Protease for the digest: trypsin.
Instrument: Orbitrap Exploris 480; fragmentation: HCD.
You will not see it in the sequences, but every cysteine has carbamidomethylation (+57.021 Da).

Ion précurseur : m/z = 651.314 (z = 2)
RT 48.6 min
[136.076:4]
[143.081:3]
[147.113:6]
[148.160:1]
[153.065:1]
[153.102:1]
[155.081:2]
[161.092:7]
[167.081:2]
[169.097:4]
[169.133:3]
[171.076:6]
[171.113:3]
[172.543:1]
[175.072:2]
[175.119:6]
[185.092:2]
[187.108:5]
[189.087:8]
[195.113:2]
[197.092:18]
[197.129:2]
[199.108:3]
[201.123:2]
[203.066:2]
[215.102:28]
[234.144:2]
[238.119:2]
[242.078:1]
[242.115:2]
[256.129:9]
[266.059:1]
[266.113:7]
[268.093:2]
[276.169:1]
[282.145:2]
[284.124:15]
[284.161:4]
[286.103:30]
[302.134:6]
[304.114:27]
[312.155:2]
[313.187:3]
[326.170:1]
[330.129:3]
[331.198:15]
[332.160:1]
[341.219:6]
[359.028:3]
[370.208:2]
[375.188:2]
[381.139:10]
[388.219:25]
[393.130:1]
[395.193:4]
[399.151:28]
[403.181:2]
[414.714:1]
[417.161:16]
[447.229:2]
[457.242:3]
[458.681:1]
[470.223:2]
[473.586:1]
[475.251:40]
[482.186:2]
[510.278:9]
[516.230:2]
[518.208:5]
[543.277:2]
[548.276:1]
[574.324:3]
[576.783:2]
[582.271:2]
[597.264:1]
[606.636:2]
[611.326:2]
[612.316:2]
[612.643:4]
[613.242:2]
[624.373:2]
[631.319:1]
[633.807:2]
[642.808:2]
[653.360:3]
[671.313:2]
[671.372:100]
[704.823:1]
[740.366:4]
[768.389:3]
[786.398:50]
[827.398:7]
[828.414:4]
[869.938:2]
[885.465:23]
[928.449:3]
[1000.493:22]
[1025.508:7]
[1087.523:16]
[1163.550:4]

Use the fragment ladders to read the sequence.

In neutral form, the 2+ precursor at m/z 651.314 has a mass of 1300.613 Da.

y ions read from the C-terminal end; the starting point is water plus a proton (19.018):
y1 147.113: +128.095 = K
y2 234.144: +87.031 = S
y3 331.198: +97.054 = P
y4 388.219: +57.021 = G
y5 475.251: +87.032 = S
y6 574.324: +99.073 = V
y7 671.372: +97.048 = P
y8 786.398: +115.026 = D
y9 885.465: +99.067 = V
y10 1000.493: +115.028 = D
y11 1087.523: +87.030 = S
Remainder from the last y ion to MH+: 214.10 = maybe D + V; order not shown

b series (read from the N-terminus; start 1.007, a proton):
b2 215.102: +214.095 = maybe D + V; order not shown
b3 302.134: +87.032 = S
b4 417.161: +115.027 = D
b5 516.230: +99.069 = V

Reading, N- to C-terminus: <gap 214.095>SDVDPVSGPSK (unresolved stretches are given as masses).

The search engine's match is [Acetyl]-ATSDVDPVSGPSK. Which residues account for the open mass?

214.095 = [Acetyl]-AT (calculated 214.095)
Calculated mass 1300.615 Da; observed 1300.613 Da.

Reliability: 99%
Annotated peaks: y7+ (671.372); y8+ (786.398); y5+ (475.251); internal TSD-H2O (286.103); b4-H2O+ (399.151); b2+ (215.102); internal TSD (304.114); y4+ (388.219); y9+ (885.465); y10+ (1000.493); b2-H2O+ (197.092); y11+ (1087.523); b4+ (417.161); b3-H2O+ (284.124); y3+ (331.198); internal TS (189.087); internal TS-CO (161.092); internal TS-H2O (171.076); y1+ (147.113); b3+ (302.134); a2+ (187.108); internal PVS (284.161); y7-H2O+ (653.360); y5-H2O+ (457.242); y6+ (574.324); internal DVD (330.129); y3-H2O+ (313.187); internal PV-CO (169.133); y8-H2O+ (768.389); internal PS-H2O (167.081); y2+ (234.144); internal SD (203.066); b6-H2O+ (613.242); internal TSDV (403.181); internal PV (197.129); internal VDP (312.155); internal GP (155.081); y4-H2O+ (370.208); internal PS (185.092); b5+ (516.230); internal SGP (242.115); internal SD-CO (175.072)